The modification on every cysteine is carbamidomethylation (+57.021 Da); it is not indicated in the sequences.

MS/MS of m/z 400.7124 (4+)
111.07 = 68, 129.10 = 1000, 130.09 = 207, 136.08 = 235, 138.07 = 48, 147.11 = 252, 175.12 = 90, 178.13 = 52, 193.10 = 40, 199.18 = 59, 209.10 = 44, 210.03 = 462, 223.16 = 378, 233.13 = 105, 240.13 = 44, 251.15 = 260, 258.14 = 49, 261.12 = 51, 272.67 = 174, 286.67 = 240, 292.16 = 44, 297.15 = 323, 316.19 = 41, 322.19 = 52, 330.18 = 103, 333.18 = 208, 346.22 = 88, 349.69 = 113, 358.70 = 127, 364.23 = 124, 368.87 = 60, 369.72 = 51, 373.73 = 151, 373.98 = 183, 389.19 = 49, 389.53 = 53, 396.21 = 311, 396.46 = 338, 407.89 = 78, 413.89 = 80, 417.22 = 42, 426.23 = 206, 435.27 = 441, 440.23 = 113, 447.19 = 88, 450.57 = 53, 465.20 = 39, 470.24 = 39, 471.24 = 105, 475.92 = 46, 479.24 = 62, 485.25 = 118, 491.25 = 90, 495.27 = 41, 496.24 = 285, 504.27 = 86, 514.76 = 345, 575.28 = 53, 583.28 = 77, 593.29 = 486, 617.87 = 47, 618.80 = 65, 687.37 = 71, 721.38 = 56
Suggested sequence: HILAHSGYKPYGEK (0.99)
Mods: none
Formula: C74H110N20O20
Monoisotopic mass: 1598.8205 Da
Cleavages seen: 11 of 13
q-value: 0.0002
Species: Homo sapiens
Neutral mass: 1598.820 Da
Annotation: 129.10: y1-H2O; 130.09: y1-NH3; 136.08: Y immonium; 147.11: y1; 209.10: internal AH; 223.16: a2; 233.13: internal PY-CO; 251.15: b2; 258.14: y2-H2O; 261.12: internal PY; 286.67: b5^2+; 292.16: internal YK; 297.15: y5^2+; 322.19: internal LAH; 330.18: b6^2+; 333.18: y3; 346.22: b3-H2O; 349.69: b7-H2O^2+; 358.70: b7^2+; 364.23: b3; 368.87: b10^3+; 389.19: y10^3+; 396.21: parent-H2O^4+; 396.46: parent-NH3^4+; 435.27: b4; 440.23: b8^2+; 447.19: internal PYGE; 450.57: y12^3+; 471.24: y8^2+; 485.25: b13^3+; 495.27: b9-H2O^2+; 496.24: y4; 504.27: b9^2+; 514.76: y9^2+; 575.28: y5-H2O; 583.28: y10^2+; 593.29: y5; 618.80: y11^2+; 721.38: y6

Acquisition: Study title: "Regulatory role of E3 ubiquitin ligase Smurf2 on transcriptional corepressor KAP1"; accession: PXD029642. Biological source: Homo sapiens. Conditions of this sample: strain: HEK293T; material: cells; genotype: FLAG-KAP1 overexpression. Proteolytic enzyme: trypsin. Which instrument and fragmentation? Q Exactive and HCD.